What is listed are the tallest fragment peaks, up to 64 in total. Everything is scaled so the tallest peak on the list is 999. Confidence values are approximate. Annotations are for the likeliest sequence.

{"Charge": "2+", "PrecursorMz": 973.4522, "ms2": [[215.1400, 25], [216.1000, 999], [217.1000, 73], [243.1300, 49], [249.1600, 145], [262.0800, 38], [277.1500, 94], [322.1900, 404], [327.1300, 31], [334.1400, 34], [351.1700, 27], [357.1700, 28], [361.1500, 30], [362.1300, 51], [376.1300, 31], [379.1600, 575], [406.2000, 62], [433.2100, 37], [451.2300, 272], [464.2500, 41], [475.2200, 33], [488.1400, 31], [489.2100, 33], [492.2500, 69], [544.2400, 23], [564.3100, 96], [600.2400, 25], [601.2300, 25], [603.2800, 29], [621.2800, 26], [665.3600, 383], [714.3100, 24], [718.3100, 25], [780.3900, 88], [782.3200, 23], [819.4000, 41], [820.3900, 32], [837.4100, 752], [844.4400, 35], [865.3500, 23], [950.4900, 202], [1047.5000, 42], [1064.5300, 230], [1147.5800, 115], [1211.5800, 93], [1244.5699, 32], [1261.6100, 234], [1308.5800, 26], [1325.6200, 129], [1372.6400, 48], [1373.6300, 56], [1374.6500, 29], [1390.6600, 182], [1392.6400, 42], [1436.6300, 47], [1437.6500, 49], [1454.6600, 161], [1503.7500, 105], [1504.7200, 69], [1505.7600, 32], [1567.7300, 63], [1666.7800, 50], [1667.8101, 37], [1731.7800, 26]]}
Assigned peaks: y(2) (322.1900) | y(3) (451.2300) | y(4) (564.3100) | y(5) (665.3600) | y(6) (780.3900) | y(7) (837.4100) | y(8) (950.4900) | y(9) (1064.5300) | y(10) (1211.5800) | y(11) (1325.6200) | y(12) (1454.6600) | y(13) (1567.7300) | b(2) (216.1000) | b(3) (379.1600) | b(4) (492.2500) | b(5) (621.2800) | y(7)-H2O (819.4000) | y(7)-NH3 (820.3900) | y(9)-NH3 (1047.5000) | y(10)-CH4SO (1147.5800) | y(11)-CH4SO (1261.6100) | y(11)-NH3 (1308.5800) | y(12)-CH4SO (1390.6600) | y(12)-H2O (1436.6300) | y(12)-NH3 (1437.6500) | y(13)-CH4SO (1503.7500) | b(3)-H2O (361.1500) | b(3)-NH3 (362.1300) | b(4)-NH3 (475.2200) | b(5)-H2O (603.2800) | b(6)-NH3 (718.3100) | b(7)-NH3 (865.3500) | a(3) (351.1700) | a(4) (464.2500) | internal TI (215.1400) | internal NM[Oxidation]N (376.1300) | internal YLE (406.2000) | internal NM[Oxidation]NI (489.2100)
Possible identities:
* SQYLENM[Oxidation]NIGDTIEFR	very high
Molecular formula: C83H128N22O30S; Theoretical neutral mass: 1944.8887 Da; Error: +0.6 ppm; Share of listed intensity explained: 84%; Bond coverage: 13 of 15; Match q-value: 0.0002; Species: Rattus norvegicus; Observed mass: 1944.890 Da; Termini: one end was not made by the enzyme; Stretches of unproven order: S1-Q2, F15-R16

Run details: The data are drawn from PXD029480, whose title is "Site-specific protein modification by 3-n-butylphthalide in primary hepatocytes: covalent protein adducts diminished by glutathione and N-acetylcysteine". The origin of the sample is Rattus norvegicus. The study compares the hepatotoxicity of 3-n-butylphthalide and its major metabolites in primary human and rat hepatocytes, and maps covalent protein adducts formed by the reactive metabolite 3-OH-NBP. It also tests whether glutathione or N-acetylcysteine reduces these adducts. The single deposited run appears to be a control sample from rat hepatocytes. The enzyme used for digestion was trypsin. The data come from Q Exactive HF-X.